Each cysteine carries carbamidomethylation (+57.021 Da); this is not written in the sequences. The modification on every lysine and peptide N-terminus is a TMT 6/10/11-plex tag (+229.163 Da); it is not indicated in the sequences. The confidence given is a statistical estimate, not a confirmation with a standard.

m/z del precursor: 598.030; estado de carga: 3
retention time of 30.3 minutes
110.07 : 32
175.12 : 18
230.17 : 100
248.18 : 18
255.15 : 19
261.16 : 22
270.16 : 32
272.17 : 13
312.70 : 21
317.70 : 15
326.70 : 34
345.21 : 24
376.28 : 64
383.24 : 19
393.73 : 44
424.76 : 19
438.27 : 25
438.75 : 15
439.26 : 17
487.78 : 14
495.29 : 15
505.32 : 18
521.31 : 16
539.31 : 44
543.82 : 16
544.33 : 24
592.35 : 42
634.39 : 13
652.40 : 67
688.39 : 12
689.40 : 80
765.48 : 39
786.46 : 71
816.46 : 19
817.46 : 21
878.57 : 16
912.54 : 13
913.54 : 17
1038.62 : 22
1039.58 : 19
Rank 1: AHTLILQPPSEK (very high, 99%)
Mods: only the fixed ones | Elemental formula: C76[13C]8H140N18[15N]2O22 | Explained intensity: 73% | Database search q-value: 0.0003 | Protein: Endoplasmic reticulum transmembrane helix translocase (ATP13A1, Q9HD20) | Protein's organism: Homo sapiens
Peak identities: imm(H) 110.07; cleaved tag 230.17; b(3)-18^2 261.16; b(3)^2 270.16; b(4)-18^2 317.70; b(4)^2 326.70; y(4)^2 345.21; y(1) 376.28; b(5)^2 383.24; y(5)^2 393.73; b(2) 438.27; y(2) 505.32; b(3)-18 521.31; b(3) 539.31; b(8)-17^2 543.82; y(3) 592.35; b(4)-18 634.39; b(4) 652.40; y(4) 689.40; b(5) 765.48; y(5) 786.46; b(6) 878.57

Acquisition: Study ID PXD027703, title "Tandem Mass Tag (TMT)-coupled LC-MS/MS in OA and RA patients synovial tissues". In terms of species, the sample is from Homo sapiens. Sample details: run type: fraction series; material: synovial tissue; mixed groups: rheumatoid arthritis pools and osteoarthritis pools; extract: high pH reversed-phase peptide fraction. Enzyme: trypsin. Instrument: Q Exactive (fragmentation by HCD).